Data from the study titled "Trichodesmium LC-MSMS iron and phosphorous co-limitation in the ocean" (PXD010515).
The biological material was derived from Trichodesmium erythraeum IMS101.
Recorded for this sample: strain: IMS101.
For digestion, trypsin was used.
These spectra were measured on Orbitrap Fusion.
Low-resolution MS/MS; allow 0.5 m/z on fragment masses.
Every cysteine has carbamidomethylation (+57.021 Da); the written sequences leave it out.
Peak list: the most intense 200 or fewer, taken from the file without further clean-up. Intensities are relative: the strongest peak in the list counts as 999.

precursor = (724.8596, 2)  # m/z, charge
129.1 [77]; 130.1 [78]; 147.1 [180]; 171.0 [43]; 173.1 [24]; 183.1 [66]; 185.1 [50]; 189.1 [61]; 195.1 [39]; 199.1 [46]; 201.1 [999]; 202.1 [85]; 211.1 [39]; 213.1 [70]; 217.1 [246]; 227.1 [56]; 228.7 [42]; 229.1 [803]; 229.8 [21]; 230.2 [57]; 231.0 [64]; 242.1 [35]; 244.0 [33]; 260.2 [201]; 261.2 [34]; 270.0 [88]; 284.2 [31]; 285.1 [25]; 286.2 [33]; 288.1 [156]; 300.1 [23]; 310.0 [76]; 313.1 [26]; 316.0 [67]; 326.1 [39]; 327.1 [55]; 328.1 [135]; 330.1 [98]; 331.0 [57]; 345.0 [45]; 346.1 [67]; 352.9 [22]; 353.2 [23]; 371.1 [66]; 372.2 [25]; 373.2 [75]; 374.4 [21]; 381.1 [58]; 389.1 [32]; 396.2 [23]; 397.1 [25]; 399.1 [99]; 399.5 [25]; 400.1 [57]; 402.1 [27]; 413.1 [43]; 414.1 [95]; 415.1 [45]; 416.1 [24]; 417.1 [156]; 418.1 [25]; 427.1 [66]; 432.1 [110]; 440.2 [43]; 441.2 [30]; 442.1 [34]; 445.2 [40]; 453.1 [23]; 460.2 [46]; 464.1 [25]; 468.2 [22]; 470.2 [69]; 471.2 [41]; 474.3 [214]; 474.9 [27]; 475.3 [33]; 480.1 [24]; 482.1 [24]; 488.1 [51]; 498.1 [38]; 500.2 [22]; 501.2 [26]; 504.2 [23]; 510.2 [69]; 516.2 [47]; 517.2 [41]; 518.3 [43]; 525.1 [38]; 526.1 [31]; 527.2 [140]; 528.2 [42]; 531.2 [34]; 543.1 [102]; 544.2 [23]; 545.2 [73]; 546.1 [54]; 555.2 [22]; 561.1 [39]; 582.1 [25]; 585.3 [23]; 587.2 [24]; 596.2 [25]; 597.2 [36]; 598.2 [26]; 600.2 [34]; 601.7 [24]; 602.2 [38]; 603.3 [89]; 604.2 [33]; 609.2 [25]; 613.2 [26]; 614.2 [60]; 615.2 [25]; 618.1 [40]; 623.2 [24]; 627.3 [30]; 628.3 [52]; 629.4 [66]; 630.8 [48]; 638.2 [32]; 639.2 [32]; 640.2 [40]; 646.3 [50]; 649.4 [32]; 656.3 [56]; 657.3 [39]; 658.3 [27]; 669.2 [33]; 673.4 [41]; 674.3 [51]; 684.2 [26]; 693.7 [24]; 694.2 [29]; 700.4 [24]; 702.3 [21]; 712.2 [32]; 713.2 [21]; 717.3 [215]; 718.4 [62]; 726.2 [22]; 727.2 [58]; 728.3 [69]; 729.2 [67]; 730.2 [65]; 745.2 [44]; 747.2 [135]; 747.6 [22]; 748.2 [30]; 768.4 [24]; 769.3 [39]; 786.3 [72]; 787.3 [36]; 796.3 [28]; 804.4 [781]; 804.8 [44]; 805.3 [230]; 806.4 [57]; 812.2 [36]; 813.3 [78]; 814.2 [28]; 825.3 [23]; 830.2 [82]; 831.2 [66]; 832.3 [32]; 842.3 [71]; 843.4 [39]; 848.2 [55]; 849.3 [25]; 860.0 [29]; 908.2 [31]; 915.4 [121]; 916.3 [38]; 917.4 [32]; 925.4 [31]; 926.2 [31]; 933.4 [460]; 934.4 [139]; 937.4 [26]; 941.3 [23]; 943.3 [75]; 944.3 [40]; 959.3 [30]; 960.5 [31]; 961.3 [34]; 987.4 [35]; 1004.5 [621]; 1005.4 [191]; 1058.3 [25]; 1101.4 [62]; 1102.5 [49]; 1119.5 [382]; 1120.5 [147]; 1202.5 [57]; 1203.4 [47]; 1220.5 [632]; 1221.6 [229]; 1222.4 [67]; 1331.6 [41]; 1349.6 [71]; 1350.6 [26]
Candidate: VETDAESNETIIK
How sure: near certain
Formula: C60H101N15O26
Calculated monoisotopic mass: 1447.7042 Da
Explained intensity: 49%
Bond coverage: 12 of 12
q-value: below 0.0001
Neutral mass: 1447.705 Da
Residues the ladder does not order: none
Assigned peaks: y1-H2O+ (129.1), y1-NH3+ (130.1), y1+ (147.1), a2+ (201.1), b2-H2O+ (211.1), b2+ (229.1), y2+ (260.2), b3+ (330.1), y3+ (373.2), y3+ isotope (374.4), a4+ (417.1), b4-H2O+ (427.1), b4+ (445.2), y4+ (474.3), b5+ (516.2), y5+ (603.3), y5+ isotope (604.2), y6+ (717.3), y6+ isotope (718.4), y7+ (804.4), y8-H2O+ (915.4), y8-H2O+ isotope (916.3), y8+ (933.4), y8+ isotope (934.4), y9+ (1004.5), y9+ isotope (1005.4), y10+ (1119.5), y10+ isotope (1120.5), y11+ (1220.5), y11+ isotope (1221.6), y12-H2O+ (1331.6), y12+ (1349.6), y12+ isotope (1350.6)